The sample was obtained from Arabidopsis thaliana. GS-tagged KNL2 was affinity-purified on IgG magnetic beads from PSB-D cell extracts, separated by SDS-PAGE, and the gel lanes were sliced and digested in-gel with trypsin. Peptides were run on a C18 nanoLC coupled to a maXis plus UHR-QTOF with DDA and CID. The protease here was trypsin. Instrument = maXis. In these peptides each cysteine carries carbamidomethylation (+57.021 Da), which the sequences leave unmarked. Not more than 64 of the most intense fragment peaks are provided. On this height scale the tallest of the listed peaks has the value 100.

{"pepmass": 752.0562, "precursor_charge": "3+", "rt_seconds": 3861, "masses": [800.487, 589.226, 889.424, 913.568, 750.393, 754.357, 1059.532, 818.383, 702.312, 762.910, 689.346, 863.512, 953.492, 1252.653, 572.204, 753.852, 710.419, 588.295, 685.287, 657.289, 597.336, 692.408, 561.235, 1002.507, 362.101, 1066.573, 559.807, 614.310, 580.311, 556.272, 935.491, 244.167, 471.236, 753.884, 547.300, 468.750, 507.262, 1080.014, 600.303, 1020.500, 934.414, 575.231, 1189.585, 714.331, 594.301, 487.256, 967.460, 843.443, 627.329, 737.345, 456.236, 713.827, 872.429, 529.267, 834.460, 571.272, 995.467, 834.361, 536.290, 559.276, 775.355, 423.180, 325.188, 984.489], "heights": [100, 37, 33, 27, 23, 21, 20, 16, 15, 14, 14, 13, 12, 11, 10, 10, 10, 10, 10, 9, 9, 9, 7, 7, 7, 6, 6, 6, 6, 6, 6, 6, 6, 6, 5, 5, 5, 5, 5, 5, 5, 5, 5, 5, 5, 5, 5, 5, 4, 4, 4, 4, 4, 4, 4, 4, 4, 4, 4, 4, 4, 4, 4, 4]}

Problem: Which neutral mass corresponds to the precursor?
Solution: From (m/z − 1.00728) × 3 we get 2253.147 Da.

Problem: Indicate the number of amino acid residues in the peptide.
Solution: 21 residues long.

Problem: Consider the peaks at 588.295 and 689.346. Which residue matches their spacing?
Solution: Observed difference: 101.051. Matching residue: threonine (T). Residue mass: 101.048.

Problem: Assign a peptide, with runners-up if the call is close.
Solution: QAVVQAIQDLEGIAETTNEPK
Estimated probability: 0.99

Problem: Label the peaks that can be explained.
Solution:
y2: 244.167
y4: 487.256
y5-NH3: 571.272
b6-NH3: 580.311
y5: 588.295
b6: 597.336
y6: 689.346
b7-H2O: 692.408
b7: 710.419
y7: 818.383
y8: 889.424
b9-H2O: 935.491
b9: 953.492
y9-H2O: 984.489
y9: 1002.507
y10: 1059.532
b10: 1066.573
b12: 1252.653